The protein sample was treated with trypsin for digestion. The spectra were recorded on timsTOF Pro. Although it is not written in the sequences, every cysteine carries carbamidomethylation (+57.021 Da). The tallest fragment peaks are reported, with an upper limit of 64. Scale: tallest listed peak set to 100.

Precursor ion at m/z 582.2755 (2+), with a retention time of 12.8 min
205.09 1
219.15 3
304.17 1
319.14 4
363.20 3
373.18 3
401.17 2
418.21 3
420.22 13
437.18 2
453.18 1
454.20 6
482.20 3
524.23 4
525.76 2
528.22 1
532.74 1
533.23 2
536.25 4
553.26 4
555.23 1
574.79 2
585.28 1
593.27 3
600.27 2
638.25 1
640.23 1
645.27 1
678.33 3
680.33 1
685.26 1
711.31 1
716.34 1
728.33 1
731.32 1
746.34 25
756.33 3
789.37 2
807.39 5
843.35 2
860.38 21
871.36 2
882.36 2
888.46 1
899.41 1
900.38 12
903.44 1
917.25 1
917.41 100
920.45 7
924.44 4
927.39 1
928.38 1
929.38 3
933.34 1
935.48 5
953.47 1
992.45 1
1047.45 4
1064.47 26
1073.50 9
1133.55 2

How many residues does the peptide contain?
A total of 10 residues.

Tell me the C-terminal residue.
Arginine (R).

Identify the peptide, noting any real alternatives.
1) VFGNYYGTSR, probability 0.99

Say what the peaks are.
y(3) = 363.20, y(4) = 420.22, y(6) = 746.34, y(7) = 860.38, y(8) = 917.41, y(9) = 1064.47, y(9)^2+ = 532.74, b(3) = 304.17, b(4) = 418.21, y(6)-H2O = 728.33, y(8)-H2O = 899.41, y(8)-NH3 = 900.38, y(9)-NH3 = 1047.45, y(9)-NH3^2+ = 524.23, a(2) = 219.15, internal FGN = 319.14, internal FGNY = 482.20